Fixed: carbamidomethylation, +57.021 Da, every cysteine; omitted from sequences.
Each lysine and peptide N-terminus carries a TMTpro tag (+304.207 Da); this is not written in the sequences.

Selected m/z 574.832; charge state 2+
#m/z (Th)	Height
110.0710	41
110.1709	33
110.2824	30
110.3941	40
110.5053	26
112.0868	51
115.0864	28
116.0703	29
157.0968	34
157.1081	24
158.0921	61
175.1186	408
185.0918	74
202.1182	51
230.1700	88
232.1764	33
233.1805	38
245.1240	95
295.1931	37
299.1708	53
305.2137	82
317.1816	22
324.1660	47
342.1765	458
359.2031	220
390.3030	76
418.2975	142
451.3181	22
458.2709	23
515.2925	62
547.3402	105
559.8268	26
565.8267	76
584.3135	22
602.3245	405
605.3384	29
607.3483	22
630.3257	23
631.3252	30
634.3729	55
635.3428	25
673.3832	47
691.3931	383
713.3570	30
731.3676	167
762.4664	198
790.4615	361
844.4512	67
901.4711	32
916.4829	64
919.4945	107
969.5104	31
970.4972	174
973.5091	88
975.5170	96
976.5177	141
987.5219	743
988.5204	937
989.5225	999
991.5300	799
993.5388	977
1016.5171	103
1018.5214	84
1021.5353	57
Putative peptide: LESGVPSR
Probability: 99%
Modifications: only the fixed ones; Formula: C43[13C]7H86N12[15N]2O16; Theoretical neutral mass: 1147.6522 Da; Explained intensity: 36%; Bond coverage: 6 of 7; Neutral mass: 1147.649 Da; Cleavage: one end was not made by the enzyme
Peaks accounted for: 112.0868: immonium R-17, 157.1081: y1-18, 158.0921: y1-17, 175.1186: y1, 245.1240: y2-17, 305.2137: whole tag, 342.1765: y3-17, 359.2031: y3, 390.3030: a1, 418.2975: b1, 458.2709: y4, 515.2925: y5, 547.3402: b2, 565.8267: prec-18^2, 584.3135: y6-18, 602.3245: y6, 634.3729: b3, 673.3832: b4-18, 691.3931: b4, 713.3570: y7-18, 731.3676: y7, 762.4664: a5, 790.4615: b5

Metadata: The sample originates from Homo sapiens. The proteins were cleaved with trypsin. The spectra come from Orbitrap Exploris 480, and fragmentation was by HCD.